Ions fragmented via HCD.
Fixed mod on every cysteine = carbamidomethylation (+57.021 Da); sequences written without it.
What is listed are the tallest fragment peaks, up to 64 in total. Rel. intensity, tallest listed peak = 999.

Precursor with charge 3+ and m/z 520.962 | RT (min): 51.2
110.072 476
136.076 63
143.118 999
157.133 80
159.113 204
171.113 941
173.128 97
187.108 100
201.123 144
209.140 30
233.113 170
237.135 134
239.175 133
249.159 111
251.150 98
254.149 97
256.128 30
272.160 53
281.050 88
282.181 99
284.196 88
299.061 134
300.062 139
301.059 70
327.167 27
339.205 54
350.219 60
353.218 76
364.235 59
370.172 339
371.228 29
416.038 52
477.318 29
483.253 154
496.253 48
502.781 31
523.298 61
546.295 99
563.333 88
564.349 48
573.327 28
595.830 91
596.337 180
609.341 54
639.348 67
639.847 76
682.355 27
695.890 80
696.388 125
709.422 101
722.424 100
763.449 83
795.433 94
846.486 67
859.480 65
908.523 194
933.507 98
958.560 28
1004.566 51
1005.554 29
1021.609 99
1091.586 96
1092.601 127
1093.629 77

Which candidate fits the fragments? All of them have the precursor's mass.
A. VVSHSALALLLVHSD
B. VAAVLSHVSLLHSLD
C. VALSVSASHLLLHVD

Option C, VALSVSASHLLLHVD. In terms of matched b and y ions, the counts are 0 for A, 2 for B and 17 for C.

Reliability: 99%
Matched peaks:
ion	m/z
H immonium	110.072
a2	143.118
internal-SV-CO	159.113
b2	171.113
internal-LS-CO	173.128
internal-SV	187.108
internal-LS	201.123
internal-HV-CO	209.140
y2	233.113
internal-HV	237.135
internal-HL	251.150
internal-ALS-H2O	254.149
internal-ALS	272.160
b3	284.196
internal-LHV	350.219
b4-H2O	353.218
internal-HLL	364.235
y3	370.172
b4	371.228
internal-HLLL	477.318
y4	483.253
y9 2+	502.781
y10 2+	546.295
y11 2+	595.830
y5	596.337
y12 2+	639.348
y12 2+ M+1	639.847
y13 2+	695.890
y13 2+ M+1	696.388
y6	709.422
y7	846.486
y8	933.507
y9	1004.566
y10	1091.586